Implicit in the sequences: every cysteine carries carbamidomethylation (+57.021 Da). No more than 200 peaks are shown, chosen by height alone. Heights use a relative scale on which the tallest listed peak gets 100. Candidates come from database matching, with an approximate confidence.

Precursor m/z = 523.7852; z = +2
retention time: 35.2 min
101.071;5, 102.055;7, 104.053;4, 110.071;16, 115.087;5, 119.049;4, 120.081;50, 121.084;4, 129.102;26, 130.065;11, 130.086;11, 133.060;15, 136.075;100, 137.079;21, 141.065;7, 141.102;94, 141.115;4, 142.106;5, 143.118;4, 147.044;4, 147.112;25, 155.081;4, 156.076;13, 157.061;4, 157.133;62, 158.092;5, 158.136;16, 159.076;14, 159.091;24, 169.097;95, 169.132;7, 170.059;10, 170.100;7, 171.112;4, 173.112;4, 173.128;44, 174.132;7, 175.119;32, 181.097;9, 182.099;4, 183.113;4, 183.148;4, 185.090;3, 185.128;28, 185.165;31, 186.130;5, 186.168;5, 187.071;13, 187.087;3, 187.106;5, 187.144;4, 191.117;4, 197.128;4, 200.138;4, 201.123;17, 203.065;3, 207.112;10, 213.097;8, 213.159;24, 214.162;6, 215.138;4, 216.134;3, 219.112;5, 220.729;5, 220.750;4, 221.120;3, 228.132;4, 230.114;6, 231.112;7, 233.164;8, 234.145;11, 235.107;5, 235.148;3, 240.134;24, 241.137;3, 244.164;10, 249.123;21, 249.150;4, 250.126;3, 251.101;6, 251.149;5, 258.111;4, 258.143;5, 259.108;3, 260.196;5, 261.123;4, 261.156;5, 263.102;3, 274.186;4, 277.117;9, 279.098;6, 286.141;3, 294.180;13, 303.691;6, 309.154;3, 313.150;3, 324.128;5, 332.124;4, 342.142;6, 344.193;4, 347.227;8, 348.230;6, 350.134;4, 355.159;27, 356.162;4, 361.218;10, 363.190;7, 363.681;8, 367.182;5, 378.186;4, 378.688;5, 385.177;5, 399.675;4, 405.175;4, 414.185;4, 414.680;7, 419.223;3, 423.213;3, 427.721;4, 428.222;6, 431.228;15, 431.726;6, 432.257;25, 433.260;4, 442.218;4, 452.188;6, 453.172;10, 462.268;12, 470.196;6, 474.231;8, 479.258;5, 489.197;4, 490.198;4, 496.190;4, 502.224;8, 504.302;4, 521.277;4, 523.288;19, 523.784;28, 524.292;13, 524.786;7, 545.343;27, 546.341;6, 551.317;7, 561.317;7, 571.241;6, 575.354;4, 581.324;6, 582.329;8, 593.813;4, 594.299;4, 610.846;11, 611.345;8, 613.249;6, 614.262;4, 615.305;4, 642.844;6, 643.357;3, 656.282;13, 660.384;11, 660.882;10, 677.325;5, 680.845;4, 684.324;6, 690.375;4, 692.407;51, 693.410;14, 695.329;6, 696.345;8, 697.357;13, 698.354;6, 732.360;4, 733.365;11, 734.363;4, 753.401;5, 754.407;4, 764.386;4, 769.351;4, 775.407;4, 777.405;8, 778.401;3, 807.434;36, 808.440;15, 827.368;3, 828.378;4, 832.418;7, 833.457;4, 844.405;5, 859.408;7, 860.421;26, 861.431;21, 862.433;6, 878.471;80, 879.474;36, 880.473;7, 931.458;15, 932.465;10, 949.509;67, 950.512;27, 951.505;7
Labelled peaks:
- y1, 175.119
- y2, 274.186
- y3, 361.218
- y4, 432.257
- y5, 545.343
- y6, 692.407
- y7, 807.434
- y8, 878.471
- y9, 949.509
- b2, 169.097
- b3, 240.134
- b4, 355.159
- b5, 502.224
- y1-NH3, 158.092
- y3-NH3, 344.193
- y8-NH3++, 431.228
- a2, 141.102
- a5, 474.231
- precursor++, 523.784
- ASV internal, 258.143
- AADF internal, 405.175
- imm F, 120.081
- imm F M+1, 121.084
- a2 M+1, 142.106
- b2 M+1, 170.100
- b3 M+1, 241.137
- b4 M+1, 356.162
- y8-NH3++ M+1, 431.726
- y4 M+1, 433.260
- y6 M+1, 693.410
- y7 M+1, 808.440
- y8 M+1, 879.474
- y8 M+2, 880.473
- y9 M+1, 950.512
ID: PAADFLASVR
Posterior probability: 99%
Modifications: none | Calculated monoisotopic mass: 1045.5556 Da | Intensity explained: 37% | Backbone bonds with an ion: 9 of 9 | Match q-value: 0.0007

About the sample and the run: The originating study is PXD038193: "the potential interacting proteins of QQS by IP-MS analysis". organism=Arabidopsis thaliana. Recorded for this sample: material: anthers; time: flower stage 12-15; genotype: QQS overexpression (35S:QQS-Flag); extract: anti-FLAG immunoprecipitation. The digest was prepared with trypsin. Tandem mass spectra were obtained on LTQ by means of HCD fragmentation.